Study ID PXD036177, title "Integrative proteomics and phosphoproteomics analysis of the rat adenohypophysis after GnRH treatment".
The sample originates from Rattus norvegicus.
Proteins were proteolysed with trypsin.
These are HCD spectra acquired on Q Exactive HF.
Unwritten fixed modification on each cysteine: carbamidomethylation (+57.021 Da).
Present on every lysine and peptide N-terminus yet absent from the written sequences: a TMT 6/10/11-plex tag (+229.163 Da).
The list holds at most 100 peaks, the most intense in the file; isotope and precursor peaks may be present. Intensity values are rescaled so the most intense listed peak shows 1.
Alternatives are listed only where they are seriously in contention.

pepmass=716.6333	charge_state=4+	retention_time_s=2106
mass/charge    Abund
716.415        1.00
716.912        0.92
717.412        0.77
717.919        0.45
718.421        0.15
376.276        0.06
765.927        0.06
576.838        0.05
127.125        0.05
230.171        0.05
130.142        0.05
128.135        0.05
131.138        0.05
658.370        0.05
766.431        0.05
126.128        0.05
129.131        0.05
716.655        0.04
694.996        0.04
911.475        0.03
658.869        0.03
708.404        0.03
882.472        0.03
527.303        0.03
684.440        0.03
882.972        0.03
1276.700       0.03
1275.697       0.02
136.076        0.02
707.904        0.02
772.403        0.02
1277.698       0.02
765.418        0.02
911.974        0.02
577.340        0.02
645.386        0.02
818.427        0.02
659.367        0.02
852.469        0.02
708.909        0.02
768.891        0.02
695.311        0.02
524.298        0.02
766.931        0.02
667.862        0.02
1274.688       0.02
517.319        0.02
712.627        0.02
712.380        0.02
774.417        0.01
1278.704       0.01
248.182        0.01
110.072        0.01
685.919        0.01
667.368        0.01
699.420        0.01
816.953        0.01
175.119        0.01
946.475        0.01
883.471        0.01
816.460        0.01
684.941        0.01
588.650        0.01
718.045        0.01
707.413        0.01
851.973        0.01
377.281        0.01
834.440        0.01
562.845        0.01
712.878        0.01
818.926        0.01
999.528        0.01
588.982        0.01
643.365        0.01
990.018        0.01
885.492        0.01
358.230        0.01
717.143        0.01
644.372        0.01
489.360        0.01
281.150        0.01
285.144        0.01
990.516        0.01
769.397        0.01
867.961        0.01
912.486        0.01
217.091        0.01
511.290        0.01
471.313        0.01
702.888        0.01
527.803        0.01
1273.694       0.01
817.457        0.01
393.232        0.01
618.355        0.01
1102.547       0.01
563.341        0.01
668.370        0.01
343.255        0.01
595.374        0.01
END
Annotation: 110.072 [imm. H], 126.128 [reporter ion], 127.125 [reporter ion], 128.135 [reporter ion], 129.131 [reporter ion], 130.142 [reporter ion], 131.138 [reporter ion], 136.076 [imm. Y], 175.119 [y1], 230.171 [intact tag], 343.255 [b1], 471.313 [b2], 588.650 [y14^3], 588.982 [y14^3 M+1], 643.365 [b4], 667.368 [y5-17], 667.862 [b10^2], 668.370 [y5-17 M+1], 708.404 [y11^2], 708.909 [y11^2 M+1], 712.380 [prec-17^4], 712.627 [prec-17^4 M+1], 712.878 [prec-17^4 M+2], 765.418 [y12^2], 772.403 [b5], 774.417 [b12^2], 882.472 [y14^2], 882.972 [y14^2 M+1], 883.471 [y14^2 M+2], 885.492 [b6], 990.018 [y16^2], 990.516 [y16^2 M+1], 999.528 [b7]
Candidate peptides:
1. LQGDQ[+0.9840]INTPHNVLVEYQQRPQR, 99%
Precursor mass error: +3.5 ppm
Intensity explained: 14%
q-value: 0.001
Observed mass: 2862.504 Da
Stretches of unproven order: G3-D4, P9-H10, L13-Q21